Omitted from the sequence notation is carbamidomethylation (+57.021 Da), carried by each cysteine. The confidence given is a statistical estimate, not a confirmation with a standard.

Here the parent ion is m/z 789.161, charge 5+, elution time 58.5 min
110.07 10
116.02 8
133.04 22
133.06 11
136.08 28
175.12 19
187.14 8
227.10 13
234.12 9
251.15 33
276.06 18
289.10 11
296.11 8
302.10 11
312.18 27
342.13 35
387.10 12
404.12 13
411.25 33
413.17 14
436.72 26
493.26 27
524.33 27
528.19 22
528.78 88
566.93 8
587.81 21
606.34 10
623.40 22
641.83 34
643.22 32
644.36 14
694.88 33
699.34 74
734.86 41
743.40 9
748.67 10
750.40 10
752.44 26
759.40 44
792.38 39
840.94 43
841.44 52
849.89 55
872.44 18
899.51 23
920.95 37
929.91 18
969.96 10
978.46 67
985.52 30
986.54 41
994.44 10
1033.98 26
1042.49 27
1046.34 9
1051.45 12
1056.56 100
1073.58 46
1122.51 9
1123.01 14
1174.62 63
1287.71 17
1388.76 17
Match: LHQNLHELAPEDADDCQDCYETLTSSFEVIVHR, probability 99%
Elemental formula: C167H253N47O60S2
Bonds covered: 28 of 32
Source protein: Zinc finger protein sdc-3 (sdc-3, P34706)
Measured neutral mass: 3940.769 Da
Order not fixed by the main ion series: L1-H2, Q3-L5, P10-E11
Fragment matches:
110.07,imm. H
133.04,imm. C(cam)
136.08,imm. Y
175.12,y1
227.10,int PE
251.15,b2
276.06,int DC
289.10,int CQ
302.10,int DAD
312.18,y2
342.13,int PED
404.12,int DCQ
411.25,y3
413.17,int APED
436.72,b7 2+
493.26,b8 2+
524.33,y4
528.19,int PEDAD
528.78,b9 2+
566.93,b15 3+
587.81,y10 2+
606.34,b5
623.40,y5
641.83,b11 2+
643.22,int PEDADD
644.36,y11 2+
694.88,y12 2+
699.34,b12 2+
734.86,b13 2+
743.40,b6
748.67,y18 3+
750.40,y13-H2O 2+
752.44,y6
759.40,y13 2+
792.38,b14 2+
840.94,y14 2+
841.44,y14 2+ 13C
849.89,b15 2+
872.44,b7
899.51,y7
920.95,y15 2+
929.91,b16 2+
969.96,y16-NH3 2+
978.46,y16 2+
985.52,b8
986.54,y8
1033.98,y17-NH3 2+
1042.49,y17 2+
1051.45,b18 2+
1056.56,b9
1073.58,y9
1122.51,y18 2+
1123.01,y18 2+ 13C
1174.62,y10
1287.71,y11
1388.76,y12

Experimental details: Species sampled: Caenorhabditis elegans. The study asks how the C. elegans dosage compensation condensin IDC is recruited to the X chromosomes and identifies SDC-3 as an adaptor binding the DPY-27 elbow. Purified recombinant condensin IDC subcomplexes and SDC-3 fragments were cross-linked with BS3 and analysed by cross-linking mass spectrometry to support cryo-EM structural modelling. The sample: treatment: BS3 cross-linking; dose: 0.5 mM BS3; extract: in-gel trypsin digest of cross-linked bands. enzyme=trypsin. Instrument for these spectra: Orbitrap Ascend.